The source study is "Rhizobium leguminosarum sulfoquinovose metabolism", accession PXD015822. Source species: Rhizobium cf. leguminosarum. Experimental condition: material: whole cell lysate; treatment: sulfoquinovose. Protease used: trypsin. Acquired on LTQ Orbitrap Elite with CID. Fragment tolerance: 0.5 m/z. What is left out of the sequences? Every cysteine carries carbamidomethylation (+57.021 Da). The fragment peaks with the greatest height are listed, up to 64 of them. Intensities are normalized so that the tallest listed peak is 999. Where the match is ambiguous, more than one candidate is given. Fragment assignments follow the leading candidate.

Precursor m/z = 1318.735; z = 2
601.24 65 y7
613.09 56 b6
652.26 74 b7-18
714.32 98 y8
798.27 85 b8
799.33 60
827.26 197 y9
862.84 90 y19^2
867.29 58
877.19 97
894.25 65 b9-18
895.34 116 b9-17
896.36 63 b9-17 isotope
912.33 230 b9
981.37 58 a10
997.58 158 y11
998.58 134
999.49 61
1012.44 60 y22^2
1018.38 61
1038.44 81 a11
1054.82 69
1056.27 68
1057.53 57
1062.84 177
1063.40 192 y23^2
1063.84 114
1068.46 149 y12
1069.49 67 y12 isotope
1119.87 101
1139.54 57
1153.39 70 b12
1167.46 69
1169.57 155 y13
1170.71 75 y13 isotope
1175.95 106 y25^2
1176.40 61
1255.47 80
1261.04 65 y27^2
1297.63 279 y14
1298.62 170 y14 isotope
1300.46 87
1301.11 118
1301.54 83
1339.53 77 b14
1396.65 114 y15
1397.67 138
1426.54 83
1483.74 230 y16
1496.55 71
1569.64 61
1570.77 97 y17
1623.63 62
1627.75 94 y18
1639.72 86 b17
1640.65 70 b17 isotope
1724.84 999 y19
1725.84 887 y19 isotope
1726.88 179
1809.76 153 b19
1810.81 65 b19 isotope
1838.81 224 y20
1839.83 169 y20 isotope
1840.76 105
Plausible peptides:
1) DGLLITGQNPGSSVQTAGILLAAVAAAK (99%)
Modified residues: none; Chemical formula: C115H198N32O38; Matched intensity: 73%